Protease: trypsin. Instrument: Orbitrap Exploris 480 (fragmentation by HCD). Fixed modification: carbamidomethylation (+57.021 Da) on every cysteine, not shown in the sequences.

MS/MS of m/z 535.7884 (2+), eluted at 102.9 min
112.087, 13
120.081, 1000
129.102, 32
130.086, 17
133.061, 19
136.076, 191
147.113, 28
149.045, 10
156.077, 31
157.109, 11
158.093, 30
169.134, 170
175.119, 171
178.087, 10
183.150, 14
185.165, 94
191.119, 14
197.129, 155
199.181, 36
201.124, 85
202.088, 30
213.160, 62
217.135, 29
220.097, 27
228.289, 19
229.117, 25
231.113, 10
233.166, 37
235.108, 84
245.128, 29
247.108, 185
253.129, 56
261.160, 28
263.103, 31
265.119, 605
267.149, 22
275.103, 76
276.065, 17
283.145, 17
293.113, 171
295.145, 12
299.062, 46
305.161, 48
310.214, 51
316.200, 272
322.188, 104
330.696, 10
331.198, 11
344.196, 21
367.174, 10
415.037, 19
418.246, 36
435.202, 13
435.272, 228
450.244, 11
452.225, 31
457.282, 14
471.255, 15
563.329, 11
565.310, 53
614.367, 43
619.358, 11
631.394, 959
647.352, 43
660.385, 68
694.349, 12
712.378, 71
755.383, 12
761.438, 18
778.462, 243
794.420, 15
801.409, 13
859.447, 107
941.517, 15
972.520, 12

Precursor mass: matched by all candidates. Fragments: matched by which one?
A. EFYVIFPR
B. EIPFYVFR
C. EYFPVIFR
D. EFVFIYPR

Answer: C, EYFPVIFR.

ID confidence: secure, 99%
Assignments:
y1 175.12
y2 322.19
y3 435.27
y5 631.39
y5++ 316.20
y6 778.46
y7 941.52
b2 293.11
y1-H2O 157.11
y1-NH3 158.09
y2-NH3 305.16
y3-NH3 418.25
y5-NH3 614.37
y6-NH3 761.44
b2-H2O 275.10
a2 265.12
internal-PV-CO 169.13
internal-VI-CO 185.17
internal-PV 197.13
internal-VI 213.16
internal-FP-CO 217.14
internal-IF-CO 233.17
internal-FP 245.13
internal-IF 261.16
internal-PVI 310.21
internal-FPV 344.20
internal-FPVI 457.28
R-NH3 immonium 112.09
F immonium 120.08
Y immonium 136.08